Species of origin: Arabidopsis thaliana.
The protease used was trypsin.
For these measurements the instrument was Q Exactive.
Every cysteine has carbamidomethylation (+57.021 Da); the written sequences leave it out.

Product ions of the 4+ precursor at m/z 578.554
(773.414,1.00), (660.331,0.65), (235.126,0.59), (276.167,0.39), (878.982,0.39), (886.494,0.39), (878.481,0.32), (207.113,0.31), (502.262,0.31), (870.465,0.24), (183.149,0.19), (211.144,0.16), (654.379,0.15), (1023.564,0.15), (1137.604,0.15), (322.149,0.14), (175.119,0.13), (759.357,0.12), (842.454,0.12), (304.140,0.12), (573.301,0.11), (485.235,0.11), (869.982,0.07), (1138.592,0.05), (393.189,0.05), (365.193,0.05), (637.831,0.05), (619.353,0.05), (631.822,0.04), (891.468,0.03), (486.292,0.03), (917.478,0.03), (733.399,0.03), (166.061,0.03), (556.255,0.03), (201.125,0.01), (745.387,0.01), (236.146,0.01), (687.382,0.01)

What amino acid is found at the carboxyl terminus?
That is arginine (R).

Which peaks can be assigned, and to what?
y1	175.119
PI-CO internal	183.149
LS internal	201.125
a2	207.113
PI internal	211.144
y2	276.167
SPH-H2O internal	304.140
SPH internal	322.149
NHI internal	365.193
ASPH internal	393.189
y4-NH3	485.235
y4	502.262
b5	556.255
y5	573.301
PILASH internal	619.353
y11++	637.831
y6	660.331
y7	773.414
y16++	878.481
y16++ 13C	878.982
y8	886.494
y9	1023.564
y10	1137.604

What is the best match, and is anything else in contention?
1. YASPHPILASHNHILSAPETR (prob. 99%)

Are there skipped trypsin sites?
Missed sites: 0.

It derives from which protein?
Probable mitochondrial-processing peptidase subunit beta, mitochondrial (MPPbeta, Q42290), residues 78 to 98 (other genes whose proteins hold it: 1).